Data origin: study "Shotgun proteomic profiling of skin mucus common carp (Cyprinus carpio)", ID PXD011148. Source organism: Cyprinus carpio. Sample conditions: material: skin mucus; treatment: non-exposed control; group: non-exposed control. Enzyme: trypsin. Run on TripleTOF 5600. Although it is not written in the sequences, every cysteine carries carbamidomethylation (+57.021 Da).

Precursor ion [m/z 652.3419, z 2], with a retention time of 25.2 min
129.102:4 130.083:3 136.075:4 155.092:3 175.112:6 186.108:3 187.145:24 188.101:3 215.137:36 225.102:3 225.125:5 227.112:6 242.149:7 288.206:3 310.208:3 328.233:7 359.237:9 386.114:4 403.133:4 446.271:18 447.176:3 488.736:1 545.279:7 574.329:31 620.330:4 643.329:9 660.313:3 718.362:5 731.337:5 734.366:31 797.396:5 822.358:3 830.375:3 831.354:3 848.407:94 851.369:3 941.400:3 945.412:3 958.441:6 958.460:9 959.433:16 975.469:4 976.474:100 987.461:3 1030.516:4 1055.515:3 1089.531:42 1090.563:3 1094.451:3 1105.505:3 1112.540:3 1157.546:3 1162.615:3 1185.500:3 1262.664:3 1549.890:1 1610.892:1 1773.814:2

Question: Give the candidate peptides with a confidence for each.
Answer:
1. TLIQNCGASAIR [0.99]

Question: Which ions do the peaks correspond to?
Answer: 187.145 is a2+; 215.137 is b2+; 242.149 is int IQ; 288.206 is y2+; 310.208 is b3-H2O+; 359.237 is y3+; 446.271 is y4+; 488.736 is y9++; 545.279 is y10++; 574.329 is y6+; 643.329 is precursor-H2O++; 734.366 is y7+; 848.407 is y8+; 958.460 is y9-H2O+; 959.433 is y9-NH3+; 976.474 is y9+; 1089.531 is y10+; 1112.540 is b11-NH3+